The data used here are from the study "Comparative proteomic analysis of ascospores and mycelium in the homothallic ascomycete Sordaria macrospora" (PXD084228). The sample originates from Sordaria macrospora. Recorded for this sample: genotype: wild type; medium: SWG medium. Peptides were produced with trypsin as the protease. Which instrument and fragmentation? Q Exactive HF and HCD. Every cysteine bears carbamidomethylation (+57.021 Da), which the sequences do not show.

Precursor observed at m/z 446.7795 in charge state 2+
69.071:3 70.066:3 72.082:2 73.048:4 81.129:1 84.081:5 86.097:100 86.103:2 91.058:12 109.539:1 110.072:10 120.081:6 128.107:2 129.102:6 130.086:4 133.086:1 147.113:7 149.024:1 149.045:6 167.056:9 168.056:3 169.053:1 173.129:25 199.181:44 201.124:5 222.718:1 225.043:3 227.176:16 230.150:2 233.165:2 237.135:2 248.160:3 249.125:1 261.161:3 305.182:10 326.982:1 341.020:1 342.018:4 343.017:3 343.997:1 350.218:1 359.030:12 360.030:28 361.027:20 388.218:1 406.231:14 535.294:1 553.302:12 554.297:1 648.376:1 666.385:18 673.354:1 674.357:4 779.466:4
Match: ILIFTGTK
Conf.: 0.99
PTMs: none | Formula: C43H73N9O11 | Calculated mass: 891.5430 Da | Precursor mass error: +1.7 ppm | Bonds covered: 7 of 7 | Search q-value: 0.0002 | From protein: RNA helicase (SMACR_02116, A0A8S8ZMQ4) | Organism: Sordaria macrospora | Observed mass: 891.544 Da | Order not fixed by the main ion series: none
Labelled peaks:
69.071 3 unknown
70.066 3 unknown
72.082 2 unknown
73.048 4 unknown
81.129 1 unknown
84.081 5 imm(K-17)
86.097 100 imm(L/I)
86.103 2 unknown
91.058 12 unknown
109.539 1 unknown
110.072 10 unknown
120.081 6 imm(F)
128.107 2 unknown
129.102 6 y1-18
130.086 4 y1-17
133.086 1 unknown
147.113 7 y1
149.024 1 unknown
149.045 6 unknown
167.056 9 unknown
168.056 3 unknown
169.053 1 unknown
173.129 25 unknown
199.181 44 a2
201.124 5 unknown
222.718 1 unknown
225.043 3 unknown
227.176 16 b2
230.150 2 y2-18
233.165 2 IF-28 internal
237.135 2 unknown
248.160 3 y2
249.125 1 FT internal
261.161 3 IF internal
305.182 10 y3
326.982 1 unknown
341.020 1 unknown
342.018 4 unknown
343.017 3 unknown
343.997 1 unknown
350.218 1 unknown
359.030 12 unknown
360.030 28 unknown
361.027 20 unknown
388.218 1 y4-18
406.231 14 y4
535.294 1 y5-18
553.302 12 y5
554.297 1 unknown
648.376 1 y6-18
666.385 18 y6
673.354 1 unknown
674.357 4 unknown
779.466 4 y7